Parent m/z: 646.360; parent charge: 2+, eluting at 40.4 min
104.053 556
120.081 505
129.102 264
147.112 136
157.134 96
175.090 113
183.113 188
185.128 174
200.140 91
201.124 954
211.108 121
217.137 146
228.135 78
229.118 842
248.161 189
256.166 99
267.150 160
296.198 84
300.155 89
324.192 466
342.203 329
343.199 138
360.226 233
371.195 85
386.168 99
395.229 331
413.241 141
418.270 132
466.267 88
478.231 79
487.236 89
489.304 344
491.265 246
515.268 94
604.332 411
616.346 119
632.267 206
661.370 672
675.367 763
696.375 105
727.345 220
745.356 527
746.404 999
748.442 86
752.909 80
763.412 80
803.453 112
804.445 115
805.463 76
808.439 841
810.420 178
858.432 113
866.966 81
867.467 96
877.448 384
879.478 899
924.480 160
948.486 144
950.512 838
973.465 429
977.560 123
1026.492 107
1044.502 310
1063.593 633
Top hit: EVLAAFGLMNVK 99%
Molecular formula: C59H98N14O16S
Theoretical neutral mass: 1290.7006 Da
Matched intensity: 54%
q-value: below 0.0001
Measured neutral mass: 1290.705 Da
Order not shown by the fragments: E1-V2, G7-L8, N10-V11
What each peak is:
m/z 147.112: y1
m/z 360.226: y3
m/z 491.265: y4
m/z 661.370: y6
m/z 808.439: y7
m/z 879.478: y8
m/z 950.512: y9
m/z 1063.593: y10
m/z 229.118: b2
m/z 342.203: b3
m/z 413.241: b4
m/z 129.102: y1-H2O
m/z 343.199: y3-NH3
m/z 211.108: b2-H2O
m/z 324.192: b3-H2O
m/z 395.229: b4-H2O
m/z 466.267: b5-H2O
m/z 201.124: a2
m/z 157.134: int(LA-CO)
m/z 185.128: int(LA)
m/z 256.166: int(LAA)
m/z 104.053: Imm-M
m/z 120.081: Imm-F

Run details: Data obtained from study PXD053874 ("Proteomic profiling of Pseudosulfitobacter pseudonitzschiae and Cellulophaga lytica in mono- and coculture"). Organisms in this study: Cellulophaga lytica and Pseudosulfitobacter pseudonitzschiae. Sample conditions: material: cells from agar colonies; medium: RMAR agar (1.2% agar). Proteins were cut into peptides with trypsin. MS instrument: Orbitrap Exploris 480 | fragmentation: HCD.